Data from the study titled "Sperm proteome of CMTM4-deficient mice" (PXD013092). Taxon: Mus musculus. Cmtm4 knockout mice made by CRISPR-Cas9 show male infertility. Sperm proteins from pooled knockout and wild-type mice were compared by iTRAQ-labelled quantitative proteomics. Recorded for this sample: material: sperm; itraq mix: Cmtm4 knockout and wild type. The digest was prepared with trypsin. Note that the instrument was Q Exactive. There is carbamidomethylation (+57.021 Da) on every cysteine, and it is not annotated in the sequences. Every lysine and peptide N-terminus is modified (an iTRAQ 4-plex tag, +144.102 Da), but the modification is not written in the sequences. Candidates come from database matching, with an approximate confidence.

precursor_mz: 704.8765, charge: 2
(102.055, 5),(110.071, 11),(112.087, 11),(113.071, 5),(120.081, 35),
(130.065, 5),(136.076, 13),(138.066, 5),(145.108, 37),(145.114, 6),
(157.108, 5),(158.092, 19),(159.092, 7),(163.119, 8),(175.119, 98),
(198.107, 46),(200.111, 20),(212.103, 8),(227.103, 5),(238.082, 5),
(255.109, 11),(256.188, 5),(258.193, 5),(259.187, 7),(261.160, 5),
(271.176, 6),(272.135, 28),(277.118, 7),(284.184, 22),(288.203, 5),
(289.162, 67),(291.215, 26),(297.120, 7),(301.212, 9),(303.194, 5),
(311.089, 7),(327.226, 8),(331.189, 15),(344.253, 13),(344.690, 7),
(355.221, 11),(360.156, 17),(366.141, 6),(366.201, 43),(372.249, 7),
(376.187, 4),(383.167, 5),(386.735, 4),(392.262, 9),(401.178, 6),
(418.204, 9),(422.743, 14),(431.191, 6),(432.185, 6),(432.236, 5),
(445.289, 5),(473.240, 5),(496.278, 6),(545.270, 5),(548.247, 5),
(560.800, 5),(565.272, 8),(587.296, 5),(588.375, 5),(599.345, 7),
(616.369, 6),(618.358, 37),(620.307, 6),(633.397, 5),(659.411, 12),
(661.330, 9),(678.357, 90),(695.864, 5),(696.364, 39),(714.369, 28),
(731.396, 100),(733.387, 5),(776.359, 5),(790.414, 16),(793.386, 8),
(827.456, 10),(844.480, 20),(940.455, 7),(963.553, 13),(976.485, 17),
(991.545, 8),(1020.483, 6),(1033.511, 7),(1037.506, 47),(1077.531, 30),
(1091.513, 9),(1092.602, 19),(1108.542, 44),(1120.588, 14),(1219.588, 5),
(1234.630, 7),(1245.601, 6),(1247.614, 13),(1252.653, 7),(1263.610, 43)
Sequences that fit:
1. RAPFDLFENR - confident
Modified residues: only the fixed ones; Error: +0.3 ppm; Share of listed intensity explained: 65%; Bond coverage: 9 of 9; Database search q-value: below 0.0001; Protein: Heat shock protein HSP 90-alpha (Hsp90aa1, P07901); Protein positions: 347-356; Measured neutral mass: 1407.738 Da
Annotated peaks:
102.055  Imm-E
112.087  Imm-R-NH3
120.081  Imm-F
145.108  cleaved tag
157.108  y1-H2O
158.092  y1-NH3
175.119  y1
261.160  internal LF
272.135  y2-NH3
277.118  internal FE
289.162  y2
301.212  b1
344.253  a2
355.221  b2-NH3
360.156  internal PFD
366.201  b5^2
372.249  b2
376.187  internal FDL
401.178  y3-NH3
418.204  y3
422.743  b6^2
431.191  internal APFD
473.240  internal PFDL
496.278  b7^2
548.247  y4-NH3
560.800  b8^2
565.272  y4
588.375  a4
599.345  b4-NH3
616.369  b4
620.307  internal PFDLF
661.330  y5-NH3
678.357  y5
695.864  p-H2O^2
696.364  p-NH3^2
714.369  b5-NH3
731.396  b5
776.359  y6-NH3
793.386  y6
827.456  b6-NH3
844.480  b6
940.455  y7
963.553  a7
991.545  b7
1020.483  y8-NH3
1037.506  y8
1091.513  y9-NH3
1092.602  a8
1108.542  y9
1120.588  b8
1234.630  b9